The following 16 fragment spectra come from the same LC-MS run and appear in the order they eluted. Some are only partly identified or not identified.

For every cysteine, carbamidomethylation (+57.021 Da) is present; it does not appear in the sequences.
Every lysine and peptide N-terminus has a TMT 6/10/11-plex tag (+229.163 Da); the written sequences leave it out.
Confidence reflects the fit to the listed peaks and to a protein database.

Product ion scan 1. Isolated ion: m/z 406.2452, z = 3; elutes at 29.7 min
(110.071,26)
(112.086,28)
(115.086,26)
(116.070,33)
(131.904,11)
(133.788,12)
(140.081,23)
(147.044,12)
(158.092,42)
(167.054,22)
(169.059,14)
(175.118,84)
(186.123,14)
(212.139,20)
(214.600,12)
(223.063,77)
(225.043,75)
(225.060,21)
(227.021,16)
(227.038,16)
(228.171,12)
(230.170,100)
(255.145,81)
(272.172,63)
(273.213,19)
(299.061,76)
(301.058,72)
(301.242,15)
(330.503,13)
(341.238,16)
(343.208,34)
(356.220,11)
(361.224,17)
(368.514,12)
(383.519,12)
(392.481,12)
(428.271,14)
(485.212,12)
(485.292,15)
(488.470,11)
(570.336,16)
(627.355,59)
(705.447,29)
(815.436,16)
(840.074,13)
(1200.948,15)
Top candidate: no confident match

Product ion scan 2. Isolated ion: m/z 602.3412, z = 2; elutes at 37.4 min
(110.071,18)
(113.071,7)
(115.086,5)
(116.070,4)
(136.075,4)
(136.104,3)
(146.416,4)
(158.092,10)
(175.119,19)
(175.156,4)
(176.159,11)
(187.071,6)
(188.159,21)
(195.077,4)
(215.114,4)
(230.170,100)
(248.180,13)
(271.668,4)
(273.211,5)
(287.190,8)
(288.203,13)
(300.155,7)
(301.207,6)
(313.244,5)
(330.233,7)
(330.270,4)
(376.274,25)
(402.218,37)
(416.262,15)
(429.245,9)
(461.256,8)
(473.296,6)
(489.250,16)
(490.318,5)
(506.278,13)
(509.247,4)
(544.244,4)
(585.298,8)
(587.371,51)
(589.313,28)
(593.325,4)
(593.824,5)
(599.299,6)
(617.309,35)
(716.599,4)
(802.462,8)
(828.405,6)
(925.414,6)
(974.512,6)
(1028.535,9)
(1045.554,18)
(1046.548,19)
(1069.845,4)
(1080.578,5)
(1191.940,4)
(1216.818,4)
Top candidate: GDSQPNK, probability 90%
PTMs: only the fixed ones
Calculated mass: 1202.6661 Da
Precursor error: +1.5 ppm
Intensity explained: 52%
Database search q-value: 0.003
From protein: Bromodomain and WD repeat-containing protein 1 (BRWD1, Q9NSI6)
Organism: Homo sapiens
Stretches of unproven order: none
Identified fragments: 376.274 (y1 +K) | 490.318 (y2 +N) | 587.371 (y3 +P) | 802.462 (y5 +SQ) | 287.190 (b1 +G) | 402.218 (b2 +D) | 489.250 (b3 +S) | 617.309 (b4 +Q) | 828.405 (b6 +PN) | 473.296 (y2-NH3) | 599.299 (b4-H2O) | 461.256 (a3) | 589.313 (a4) | 593.824 (parent-NH3 2+) | 230.170 (intact tag)

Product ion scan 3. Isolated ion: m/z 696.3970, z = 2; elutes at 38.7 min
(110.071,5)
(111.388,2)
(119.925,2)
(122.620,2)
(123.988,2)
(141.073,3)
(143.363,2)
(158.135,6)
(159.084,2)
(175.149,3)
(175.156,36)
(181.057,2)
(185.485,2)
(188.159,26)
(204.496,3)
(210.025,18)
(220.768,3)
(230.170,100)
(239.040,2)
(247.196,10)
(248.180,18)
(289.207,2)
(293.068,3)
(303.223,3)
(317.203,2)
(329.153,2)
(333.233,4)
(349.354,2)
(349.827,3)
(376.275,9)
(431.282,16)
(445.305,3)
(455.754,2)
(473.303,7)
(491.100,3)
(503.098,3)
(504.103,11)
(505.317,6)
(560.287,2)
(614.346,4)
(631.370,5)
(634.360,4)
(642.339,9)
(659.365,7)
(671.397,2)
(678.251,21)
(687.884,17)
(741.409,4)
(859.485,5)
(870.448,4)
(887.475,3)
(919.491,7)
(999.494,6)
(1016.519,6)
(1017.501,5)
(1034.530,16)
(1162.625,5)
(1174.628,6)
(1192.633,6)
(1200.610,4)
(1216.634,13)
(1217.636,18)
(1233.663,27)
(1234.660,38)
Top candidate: SRGEVEEK, probability 90%
PTMs: only the fixed ones
Calculated mass: 1390.7822 Da
Precursor error: -2.0 ppm
Intensity explained: 36%
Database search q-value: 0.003
From protein: Pre-mRNA-splicing factor 38B (PRPF38B, Q5VTL8)
Organism: Homo sapiens
Stretches of unproven order: G3-E4
Identified fragments: 376.275 (y1 +K) | 505.317 (y2 +E) | 634.360 (y3 +E) | 919.491 (y6 +GEV) | 317.203 (b1 +S) | 473.303 (b2 +R) | 659.365 (b4 +GE) | 887.475 (b6 +VE) | 1016.519 (b7 +E) | 642.339 (b4-NH3) | 741.409 (b5-NH3) | 870.448 (b6-NH3) | 999.494 (b7-NH3) | 289.207 (a1) | 445.305 (a2) | 631.370 (a4) | 859.485 (a6) | 687.884 (parent-NH3 2+) | 230.170 (intact tag)

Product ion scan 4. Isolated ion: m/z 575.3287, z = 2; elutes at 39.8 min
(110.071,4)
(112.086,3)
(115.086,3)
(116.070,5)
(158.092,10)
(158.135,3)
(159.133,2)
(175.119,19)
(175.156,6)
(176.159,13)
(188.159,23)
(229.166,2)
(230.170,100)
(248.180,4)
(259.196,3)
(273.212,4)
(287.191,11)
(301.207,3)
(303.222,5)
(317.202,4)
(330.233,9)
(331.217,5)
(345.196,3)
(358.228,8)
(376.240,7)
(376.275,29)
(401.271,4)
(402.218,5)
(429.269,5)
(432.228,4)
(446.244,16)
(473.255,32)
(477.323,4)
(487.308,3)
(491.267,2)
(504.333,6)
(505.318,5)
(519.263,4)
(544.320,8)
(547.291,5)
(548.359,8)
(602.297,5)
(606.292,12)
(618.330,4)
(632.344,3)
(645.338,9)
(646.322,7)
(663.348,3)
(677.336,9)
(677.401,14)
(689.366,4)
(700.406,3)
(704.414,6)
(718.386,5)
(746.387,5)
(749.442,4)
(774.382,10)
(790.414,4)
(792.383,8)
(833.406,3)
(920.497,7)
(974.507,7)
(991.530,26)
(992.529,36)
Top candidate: GAATDEK, probability 65% or something unlisted, probability 35%
Identified fragments: 376.275 (y1 +K) | 505.318 (y2 +E) | 287.191 (b1 +G) | 358.228 (b2 +A) | 429.269 (b3 +A) | 645.338 (b5 +TD) | 774.382 (b6 +E) | 487.308 (y2-H2O) | 259.196 (a1) | 330.233 (a2) | 401.271 (a3) | 746.387 (a6) | 230.170 (intact tag)

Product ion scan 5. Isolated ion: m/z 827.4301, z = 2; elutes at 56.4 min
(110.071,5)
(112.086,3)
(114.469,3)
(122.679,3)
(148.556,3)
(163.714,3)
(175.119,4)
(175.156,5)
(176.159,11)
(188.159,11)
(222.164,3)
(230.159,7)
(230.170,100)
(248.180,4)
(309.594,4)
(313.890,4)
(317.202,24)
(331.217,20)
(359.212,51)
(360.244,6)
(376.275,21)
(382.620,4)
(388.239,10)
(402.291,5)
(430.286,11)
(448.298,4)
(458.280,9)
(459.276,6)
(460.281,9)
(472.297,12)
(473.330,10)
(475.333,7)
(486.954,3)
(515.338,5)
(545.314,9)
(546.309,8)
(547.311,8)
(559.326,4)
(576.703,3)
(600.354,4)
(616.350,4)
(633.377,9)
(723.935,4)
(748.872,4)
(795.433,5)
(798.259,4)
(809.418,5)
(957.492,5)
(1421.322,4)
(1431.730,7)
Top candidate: no confident match

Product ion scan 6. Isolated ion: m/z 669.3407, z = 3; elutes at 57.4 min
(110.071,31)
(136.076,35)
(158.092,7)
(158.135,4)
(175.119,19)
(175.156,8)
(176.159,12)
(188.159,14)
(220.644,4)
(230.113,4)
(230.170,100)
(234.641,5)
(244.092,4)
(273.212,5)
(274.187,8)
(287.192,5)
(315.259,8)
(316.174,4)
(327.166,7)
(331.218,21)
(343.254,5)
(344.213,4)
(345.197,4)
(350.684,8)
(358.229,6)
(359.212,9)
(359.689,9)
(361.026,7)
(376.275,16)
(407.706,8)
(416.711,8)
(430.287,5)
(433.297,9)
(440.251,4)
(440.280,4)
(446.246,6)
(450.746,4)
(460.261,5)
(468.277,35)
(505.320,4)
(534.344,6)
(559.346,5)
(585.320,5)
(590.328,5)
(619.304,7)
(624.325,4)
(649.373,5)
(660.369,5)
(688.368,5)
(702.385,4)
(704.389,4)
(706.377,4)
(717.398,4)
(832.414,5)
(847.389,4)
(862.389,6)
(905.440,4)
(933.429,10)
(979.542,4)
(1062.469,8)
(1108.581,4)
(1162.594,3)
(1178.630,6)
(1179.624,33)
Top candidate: no confident match
Seems to contain ions of: THYSNIEANESEEVR (3+), giving 175.119 (y1) | 274.187 (y2) | 468.277 (b2) | 619.304 (y5) | 832.414 (b5) | 862.389 (y7) | 933.429 (y8) | 1062.469 (y9)

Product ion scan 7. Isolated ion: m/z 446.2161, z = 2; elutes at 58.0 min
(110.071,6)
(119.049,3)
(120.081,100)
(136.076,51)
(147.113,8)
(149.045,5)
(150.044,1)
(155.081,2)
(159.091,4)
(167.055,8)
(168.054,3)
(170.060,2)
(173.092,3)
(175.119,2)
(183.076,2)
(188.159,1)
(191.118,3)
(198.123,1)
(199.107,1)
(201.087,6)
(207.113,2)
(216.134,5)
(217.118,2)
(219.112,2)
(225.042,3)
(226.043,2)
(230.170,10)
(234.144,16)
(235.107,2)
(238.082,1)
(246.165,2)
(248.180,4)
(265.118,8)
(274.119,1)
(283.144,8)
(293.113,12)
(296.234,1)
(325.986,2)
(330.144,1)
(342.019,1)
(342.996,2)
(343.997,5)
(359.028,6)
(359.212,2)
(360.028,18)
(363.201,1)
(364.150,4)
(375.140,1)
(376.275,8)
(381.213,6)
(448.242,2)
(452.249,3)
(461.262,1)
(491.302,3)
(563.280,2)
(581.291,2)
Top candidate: unidentified

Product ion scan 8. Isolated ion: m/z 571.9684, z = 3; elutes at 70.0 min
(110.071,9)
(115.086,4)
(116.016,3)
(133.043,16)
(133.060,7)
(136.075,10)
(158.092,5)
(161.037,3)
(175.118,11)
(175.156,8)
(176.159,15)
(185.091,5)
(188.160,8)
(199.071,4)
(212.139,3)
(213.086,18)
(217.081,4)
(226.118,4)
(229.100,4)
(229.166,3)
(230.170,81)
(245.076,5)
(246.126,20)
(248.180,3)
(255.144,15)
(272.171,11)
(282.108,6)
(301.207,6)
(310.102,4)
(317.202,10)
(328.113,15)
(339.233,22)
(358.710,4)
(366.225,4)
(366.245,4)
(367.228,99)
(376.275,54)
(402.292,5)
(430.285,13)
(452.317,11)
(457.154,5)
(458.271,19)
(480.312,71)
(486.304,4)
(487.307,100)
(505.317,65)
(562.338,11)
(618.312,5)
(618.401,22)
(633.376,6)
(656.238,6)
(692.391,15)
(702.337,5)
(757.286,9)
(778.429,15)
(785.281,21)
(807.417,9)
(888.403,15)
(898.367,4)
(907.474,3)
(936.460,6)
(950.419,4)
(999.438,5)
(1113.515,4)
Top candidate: no reliable match

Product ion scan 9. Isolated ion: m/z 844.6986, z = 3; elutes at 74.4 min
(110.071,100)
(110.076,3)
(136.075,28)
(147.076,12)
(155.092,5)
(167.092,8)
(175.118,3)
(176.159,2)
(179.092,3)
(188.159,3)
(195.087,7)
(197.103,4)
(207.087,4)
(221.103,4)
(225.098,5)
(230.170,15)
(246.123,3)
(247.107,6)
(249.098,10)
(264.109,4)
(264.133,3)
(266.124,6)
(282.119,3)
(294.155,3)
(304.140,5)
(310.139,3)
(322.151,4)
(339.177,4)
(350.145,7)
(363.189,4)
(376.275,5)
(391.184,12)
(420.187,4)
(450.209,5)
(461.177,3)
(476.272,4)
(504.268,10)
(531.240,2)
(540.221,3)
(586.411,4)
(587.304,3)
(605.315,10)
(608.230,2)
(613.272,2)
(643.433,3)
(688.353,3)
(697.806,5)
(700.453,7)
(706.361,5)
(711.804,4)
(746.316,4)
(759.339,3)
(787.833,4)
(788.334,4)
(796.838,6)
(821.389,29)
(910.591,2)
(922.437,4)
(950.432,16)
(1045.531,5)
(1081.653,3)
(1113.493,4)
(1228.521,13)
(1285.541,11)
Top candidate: none found

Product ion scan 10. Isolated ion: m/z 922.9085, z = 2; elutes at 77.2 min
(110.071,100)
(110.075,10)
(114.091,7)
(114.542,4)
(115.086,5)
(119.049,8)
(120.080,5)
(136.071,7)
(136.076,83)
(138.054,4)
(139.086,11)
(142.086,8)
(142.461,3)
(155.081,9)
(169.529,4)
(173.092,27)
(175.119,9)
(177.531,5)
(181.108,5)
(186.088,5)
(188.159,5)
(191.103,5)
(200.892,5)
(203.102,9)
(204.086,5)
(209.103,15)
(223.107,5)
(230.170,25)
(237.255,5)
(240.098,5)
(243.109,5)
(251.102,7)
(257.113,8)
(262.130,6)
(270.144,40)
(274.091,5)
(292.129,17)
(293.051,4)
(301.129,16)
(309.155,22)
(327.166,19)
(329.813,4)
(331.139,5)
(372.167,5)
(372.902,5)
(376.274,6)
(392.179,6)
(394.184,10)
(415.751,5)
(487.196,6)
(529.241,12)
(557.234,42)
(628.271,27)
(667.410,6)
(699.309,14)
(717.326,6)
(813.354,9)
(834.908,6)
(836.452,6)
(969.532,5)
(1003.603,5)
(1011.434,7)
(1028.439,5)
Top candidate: unidentified

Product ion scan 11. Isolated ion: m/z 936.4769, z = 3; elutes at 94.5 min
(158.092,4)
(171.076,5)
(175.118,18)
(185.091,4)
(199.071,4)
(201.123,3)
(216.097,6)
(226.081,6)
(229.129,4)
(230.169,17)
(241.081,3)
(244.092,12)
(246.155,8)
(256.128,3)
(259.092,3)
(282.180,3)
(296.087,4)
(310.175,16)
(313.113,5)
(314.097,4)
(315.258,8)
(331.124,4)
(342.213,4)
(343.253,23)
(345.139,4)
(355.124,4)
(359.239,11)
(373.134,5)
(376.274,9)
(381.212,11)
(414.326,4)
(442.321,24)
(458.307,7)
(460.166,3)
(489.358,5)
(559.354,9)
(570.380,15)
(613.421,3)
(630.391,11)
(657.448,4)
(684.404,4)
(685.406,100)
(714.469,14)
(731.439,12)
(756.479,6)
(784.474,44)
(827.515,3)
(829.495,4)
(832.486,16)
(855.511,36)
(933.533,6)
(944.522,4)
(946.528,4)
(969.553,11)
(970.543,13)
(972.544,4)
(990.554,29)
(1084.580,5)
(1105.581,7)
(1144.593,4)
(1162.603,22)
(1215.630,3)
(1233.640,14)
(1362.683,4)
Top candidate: no peptide assigned

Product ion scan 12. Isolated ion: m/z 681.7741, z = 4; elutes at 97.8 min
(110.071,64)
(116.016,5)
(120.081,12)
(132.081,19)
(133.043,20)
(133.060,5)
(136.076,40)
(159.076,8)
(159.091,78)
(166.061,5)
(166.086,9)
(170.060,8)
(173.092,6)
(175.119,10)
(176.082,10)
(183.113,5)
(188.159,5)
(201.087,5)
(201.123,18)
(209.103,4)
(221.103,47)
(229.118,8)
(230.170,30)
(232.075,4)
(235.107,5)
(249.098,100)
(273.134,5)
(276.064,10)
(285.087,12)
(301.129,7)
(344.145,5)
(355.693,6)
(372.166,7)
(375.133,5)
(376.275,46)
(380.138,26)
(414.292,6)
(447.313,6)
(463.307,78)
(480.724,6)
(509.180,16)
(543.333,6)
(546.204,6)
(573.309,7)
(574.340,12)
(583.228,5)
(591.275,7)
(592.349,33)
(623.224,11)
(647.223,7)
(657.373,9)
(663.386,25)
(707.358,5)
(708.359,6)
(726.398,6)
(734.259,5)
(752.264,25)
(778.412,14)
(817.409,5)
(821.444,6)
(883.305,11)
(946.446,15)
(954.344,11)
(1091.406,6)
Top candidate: no confident match

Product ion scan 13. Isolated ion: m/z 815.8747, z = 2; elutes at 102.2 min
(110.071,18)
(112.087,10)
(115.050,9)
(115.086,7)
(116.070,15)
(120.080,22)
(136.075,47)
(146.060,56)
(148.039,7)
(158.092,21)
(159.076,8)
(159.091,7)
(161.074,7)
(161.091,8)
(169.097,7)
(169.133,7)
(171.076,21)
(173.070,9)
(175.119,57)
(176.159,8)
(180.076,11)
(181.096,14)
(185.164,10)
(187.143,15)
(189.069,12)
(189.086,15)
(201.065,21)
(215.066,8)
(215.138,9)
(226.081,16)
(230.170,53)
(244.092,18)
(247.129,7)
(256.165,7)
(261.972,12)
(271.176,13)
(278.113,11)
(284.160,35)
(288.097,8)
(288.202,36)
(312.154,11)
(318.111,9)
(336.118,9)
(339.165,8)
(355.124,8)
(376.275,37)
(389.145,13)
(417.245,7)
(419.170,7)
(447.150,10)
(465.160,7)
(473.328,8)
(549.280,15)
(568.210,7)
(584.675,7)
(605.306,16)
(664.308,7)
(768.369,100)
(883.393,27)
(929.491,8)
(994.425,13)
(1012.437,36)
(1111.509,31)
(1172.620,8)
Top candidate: unidentified

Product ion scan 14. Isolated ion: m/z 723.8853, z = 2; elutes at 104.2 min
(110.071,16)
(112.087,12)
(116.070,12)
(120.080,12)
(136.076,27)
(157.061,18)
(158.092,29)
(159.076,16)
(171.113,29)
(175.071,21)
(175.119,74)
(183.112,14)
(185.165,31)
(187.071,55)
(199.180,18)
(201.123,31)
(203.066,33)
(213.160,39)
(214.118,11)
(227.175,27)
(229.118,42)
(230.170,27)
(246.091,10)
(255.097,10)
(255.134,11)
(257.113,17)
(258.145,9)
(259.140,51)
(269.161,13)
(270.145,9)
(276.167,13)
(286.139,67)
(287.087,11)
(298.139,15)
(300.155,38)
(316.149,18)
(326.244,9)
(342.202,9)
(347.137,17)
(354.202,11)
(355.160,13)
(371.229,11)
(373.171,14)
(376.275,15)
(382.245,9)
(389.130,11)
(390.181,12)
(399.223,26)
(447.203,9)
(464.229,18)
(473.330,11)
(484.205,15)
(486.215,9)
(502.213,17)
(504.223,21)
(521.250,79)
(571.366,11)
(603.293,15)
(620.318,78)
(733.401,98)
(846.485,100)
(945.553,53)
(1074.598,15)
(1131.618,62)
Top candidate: unidentified

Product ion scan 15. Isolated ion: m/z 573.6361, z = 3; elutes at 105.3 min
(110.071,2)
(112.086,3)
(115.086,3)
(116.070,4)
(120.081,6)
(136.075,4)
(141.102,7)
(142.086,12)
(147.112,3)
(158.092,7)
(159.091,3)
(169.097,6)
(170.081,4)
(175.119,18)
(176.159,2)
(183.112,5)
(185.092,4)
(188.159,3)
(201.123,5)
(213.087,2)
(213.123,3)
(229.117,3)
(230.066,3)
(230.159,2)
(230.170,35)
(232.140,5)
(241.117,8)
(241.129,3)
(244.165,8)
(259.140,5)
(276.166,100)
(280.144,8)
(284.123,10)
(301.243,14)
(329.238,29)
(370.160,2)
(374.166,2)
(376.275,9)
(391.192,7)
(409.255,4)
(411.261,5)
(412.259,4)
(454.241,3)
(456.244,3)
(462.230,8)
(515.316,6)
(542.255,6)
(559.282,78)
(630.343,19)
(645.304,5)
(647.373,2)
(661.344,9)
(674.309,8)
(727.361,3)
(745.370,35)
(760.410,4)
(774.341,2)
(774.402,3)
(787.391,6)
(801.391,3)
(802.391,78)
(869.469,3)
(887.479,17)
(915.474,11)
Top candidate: none found

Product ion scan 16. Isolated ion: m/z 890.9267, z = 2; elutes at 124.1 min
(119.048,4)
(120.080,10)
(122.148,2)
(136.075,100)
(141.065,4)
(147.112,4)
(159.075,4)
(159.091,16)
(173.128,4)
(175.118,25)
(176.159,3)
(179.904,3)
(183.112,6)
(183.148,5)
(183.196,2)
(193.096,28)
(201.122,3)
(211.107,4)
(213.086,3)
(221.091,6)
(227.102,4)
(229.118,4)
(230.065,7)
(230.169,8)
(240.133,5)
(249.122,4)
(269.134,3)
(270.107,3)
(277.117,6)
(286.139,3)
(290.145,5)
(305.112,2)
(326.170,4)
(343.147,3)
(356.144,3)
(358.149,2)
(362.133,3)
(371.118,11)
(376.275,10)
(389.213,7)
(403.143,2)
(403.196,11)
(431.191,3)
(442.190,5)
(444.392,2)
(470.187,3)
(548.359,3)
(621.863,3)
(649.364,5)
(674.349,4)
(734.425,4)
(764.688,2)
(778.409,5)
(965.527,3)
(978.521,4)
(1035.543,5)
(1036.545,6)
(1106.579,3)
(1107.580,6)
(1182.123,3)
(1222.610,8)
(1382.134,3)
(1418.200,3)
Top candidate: unknown

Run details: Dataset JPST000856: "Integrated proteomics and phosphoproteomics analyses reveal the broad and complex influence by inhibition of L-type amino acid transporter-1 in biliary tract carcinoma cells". The sample was sourced from Homo sapiens. The proteins underwent trypsin digestion. Instrument of acquisition: Q Exactive.